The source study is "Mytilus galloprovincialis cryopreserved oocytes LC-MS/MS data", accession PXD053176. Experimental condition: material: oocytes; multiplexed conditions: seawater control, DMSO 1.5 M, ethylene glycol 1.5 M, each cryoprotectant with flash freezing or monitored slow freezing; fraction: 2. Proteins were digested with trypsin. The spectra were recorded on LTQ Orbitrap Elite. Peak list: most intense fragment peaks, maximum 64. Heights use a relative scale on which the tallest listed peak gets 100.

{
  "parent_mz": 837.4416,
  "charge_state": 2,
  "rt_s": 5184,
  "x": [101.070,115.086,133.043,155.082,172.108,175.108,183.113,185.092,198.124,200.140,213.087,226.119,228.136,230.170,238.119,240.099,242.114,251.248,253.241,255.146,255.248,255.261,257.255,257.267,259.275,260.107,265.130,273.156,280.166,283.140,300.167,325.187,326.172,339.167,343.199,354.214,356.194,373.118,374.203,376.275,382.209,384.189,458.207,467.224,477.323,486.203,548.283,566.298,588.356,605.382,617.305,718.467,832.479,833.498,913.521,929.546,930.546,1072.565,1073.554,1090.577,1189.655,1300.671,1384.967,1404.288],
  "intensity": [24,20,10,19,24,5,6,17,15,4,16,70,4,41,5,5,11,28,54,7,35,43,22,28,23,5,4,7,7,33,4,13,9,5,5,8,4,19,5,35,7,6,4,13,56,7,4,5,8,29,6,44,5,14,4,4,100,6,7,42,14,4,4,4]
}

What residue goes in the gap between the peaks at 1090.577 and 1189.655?
With a residue mass of 99.068, valine (V) matches the gap of 99.078.

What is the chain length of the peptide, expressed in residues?
13 residues in total.

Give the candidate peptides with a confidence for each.
TTGPQVC[Carbamidomethyl]PDLQTK[TMT6plex]
Assignment confidence: almost certain, 99%

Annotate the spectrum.
y1 376.275
y2 477.323
y3 605.382
y4 718.467
y5 833.498
y6 930.546
y7 1090.577
y8 1189.655
y3-NH3 588.356
y6-NH3 913.521
y7-H2O 1072.565
y7-NH3 1073.554
y9-NH3 1300.671
b2-H2O 185.092
b3-H2O 242.114
b4-H2O 339.167
b5-H2O 467.224
b6-H2O 566.298
a2 175.108
internal GPQ 283.140
internal PQV 325.187
internal PDL 326.172
internal LQT 343.199
internal C[Carbamidomethyl]PD 373.118
internal GPQV 382.209
internal TGPQ 384.189
internal C[Carbamidomethyl]PDL 486.203
immonium Q 101.070
immonium C(cam) 133.043
whole tag 230.170

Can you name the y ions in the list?
y1, y2, y3, y4, y5, y6, y7 and y8.